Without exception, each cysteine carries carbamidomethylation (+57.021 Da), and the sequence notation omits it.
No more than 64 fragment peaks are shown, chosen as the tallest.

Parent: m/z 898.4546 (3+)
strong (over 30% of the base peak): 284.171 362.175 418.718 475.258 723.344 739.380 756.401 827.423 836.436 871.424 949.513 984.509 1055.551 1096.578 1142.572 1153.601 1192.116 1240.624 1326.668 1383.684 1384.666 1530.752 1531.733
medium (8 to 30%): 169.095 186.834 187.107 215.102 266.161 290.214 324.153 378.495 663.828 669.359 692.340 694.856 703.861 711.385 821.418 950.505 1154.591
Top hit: VDPPEVYHLLFGPSSALDSQSGLHK (0.90)
PTMs: none
Intensity explained: 49%
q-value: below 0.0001
Protein: ATP-binding cassette sub-family A member 2 (ABCA2, Q9BZC7)
Position in protein: 184-208
Taxon: Homo sapiens
Assignments:
  187.107 a2
  215.102 b2
  266.161 y2-H2O
  284.171 y2
  324.153 internal-PPE
  663.828 y13^2
  669.359 y6
  692.340 y14^2
  723.344 internal-PPEVYH
  739.380 y7-NH3
  756.401 y7
  871.424 y8
  984.509 y9
  1055.551 y10
  1142.572 y11
  1326.668 y13
  1383.684 y14
  1530.752 y15

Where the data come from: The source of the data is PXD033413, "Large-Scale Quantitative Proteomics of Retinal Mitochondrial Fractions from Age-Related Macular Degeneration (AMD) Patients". The specimen is from Homo sapiens. The sample: material: retinal pigment epithelium, organelle-enriched fraction; clinical group: early AMD (Minnesota Grading System stage 2). Proteolysis was carried out with trypsin. MS instrument: Orbitrap Fusion Lumos.